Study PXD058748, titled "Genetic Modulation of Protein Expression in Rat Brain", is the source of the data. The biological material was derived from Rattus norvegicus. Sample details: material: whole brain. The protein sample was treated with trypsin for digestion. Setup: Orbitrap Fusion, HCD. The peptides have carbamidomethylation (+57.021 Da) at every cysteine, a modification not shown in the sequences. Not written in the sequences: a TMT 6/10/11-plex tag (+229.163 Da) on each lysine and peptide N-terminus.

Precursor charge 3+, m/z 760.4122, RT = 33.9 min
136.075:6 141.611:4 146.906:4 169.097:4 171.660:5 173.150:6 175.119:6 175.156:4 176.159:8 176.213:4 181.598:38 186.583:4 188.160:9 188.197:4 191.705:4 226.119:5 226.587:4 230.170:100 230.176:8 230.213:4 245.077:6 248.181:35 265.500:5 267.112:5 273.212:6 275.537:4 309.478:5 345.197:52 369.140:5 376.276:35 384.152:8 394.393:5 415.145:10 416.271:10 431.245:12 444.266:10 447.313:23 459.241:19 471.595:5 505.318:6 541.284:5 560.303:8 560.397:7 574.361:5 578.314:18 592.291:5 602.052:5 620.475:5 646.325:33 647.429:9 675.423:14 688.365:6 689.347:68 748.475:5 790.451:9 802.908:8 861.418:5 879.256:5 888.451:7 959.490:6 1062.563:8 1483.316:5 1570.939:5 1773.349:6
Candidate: DVSDIEEDKDGIEK
ID confidence: 99%
Theoretical neutral mass: 2278.2149 Da
Matched intensity: 38%
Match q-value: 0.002
Protein match: Hexokinase-2 (Hk2, P27881)
Protein positions: 338-351
Protein's organism: Rattus norvegicus
Order taken from the database: S3-D4, I5-E6, E7-D8, G11-I12
Identified fragments: 376.276 is y1, 505.318 is y2, 675.423 is y4, 790.451 is y5, 574.361 is y6^2, 345.197 is b1, 444.266 is b2, 646.325 is b4, 888.451 is b6, 802.908 is b10^2, 416.271 is a2, 230.170 is whole tag